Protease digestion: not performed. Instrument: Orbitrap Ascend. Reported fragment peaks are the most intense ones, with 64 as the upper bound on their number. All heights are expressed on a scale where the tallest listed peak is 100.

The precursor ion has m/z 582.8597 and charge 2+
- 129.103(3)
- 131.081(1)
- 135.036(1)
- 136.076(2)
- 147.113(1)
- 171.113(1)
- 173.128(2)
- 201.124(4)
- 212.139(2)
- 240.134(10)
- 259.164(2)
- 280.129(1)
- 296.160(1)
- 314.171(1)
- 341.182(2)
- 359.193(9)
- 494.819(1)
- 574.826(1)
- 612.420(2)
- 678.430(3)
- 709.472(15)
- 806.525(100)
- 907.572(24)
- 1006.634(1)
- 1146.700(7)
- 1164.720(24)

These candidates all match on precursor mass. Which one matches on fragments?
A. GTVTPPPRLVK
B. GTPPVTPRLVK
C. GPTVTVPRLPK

GTVTPPPRLVK, choice A. Matched b and y ions by option: 7 for A, 3 for B and 2 for C.

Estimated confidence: firm, 99%
Peaks accounted for: {"y1-H2O+": 129.103, "a2+": 131.081, "y1+": 147.113, "internal TV-CO": 173.128, "internal TV": 201.124, "b3-H2O+": 240.134, "internal TPP": 296.160, "b4-H2O+": 341.182, "b4+": 359.193, "y9-H2O++": 494.819, "y5+": 612.420, "y6+": 709.472, "y7+": 806.525, "y8+": 907.572, "y9+": 1006.634}